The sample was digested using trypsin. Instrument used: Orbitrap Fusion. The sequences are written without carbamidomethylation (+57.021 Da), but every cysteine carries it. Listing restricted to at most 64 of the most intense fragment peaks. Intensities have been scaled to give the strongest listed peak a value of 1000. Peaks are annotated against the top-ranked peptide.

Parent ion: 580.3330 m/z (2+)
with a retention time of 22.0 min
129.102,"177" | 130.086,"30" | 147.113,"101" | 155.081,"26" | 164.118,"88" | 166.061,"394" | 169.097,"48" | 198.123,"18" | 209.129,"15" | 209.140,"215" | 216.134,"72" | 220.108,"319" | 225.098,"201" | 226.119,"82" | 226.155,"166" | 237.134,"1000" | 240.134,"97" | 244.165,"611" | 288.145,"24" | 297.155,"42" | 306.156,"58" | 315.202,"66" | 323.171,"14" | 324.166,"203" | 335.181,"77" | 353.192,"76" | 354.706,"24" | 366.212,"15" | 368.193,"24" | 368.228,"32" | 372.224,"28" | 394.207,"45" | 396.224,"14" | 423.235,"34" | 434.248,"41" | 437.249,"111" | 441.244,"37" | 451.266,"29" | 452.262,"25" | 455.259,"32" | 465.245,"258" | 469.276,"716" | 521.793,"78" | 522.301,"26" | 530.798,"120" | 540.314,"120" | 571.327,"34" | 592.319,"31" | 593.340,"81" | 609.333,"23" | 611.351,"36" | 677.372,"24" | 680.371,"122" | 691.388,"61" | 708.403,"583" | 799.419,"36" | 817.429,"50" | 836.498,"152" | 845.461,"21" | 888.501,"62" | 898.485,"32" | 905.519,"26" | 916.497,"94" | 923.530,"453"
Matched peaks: 237.134 (b2); 469.276 (y5); 244.165 (y2); 708.403 (y8); 923.530 (y10); 465.245 (int PAAPGA); 209.140 (a2); 324.166 (b3); 225.098 (int HS); 129.102 (y1-H2O); 226.155 (y2-H2O); 836.498 (y9); 530.798 (y11++); 540.314 (y6); 147.113 (y1); 240.134 (int PAA); 916.497 (b10); 226.119 (int APG); 521.793 (y11-H2O++); 335.181 (int HSK-H2O); 353.192 (int HSK); 216.134 (int SK); 315.202 (y3); 888.501 (a10); 691.388 (b7); 306.156 (b3-H2O); 169.097 (int PA); 394.207 (int PAAPG); 297.155 (int AAPG); 434.248 (b4-H2O); 611.351 (y7); 423.235 (b9++); 571.327 (precursor-H2O++); 368.228 (int KPAA); 898.485 (b10-H2O); 130.086 (y1-NH3); 372.224 (y4); 905.519 (y10-H2O); 155.081 (int PG); 452.262 (b4); 354.706 (y8++); 845.461 (b9); 198.123 (int SK-H2O); 323.171 (int PGAP)
Sequence: VHSKPAAPGAPK
Probability: 0.99
Formula: C52H86N16O14 | Bond coverage: 11 of 11 | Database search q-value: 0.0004 | Observed mass: 1158.651 Da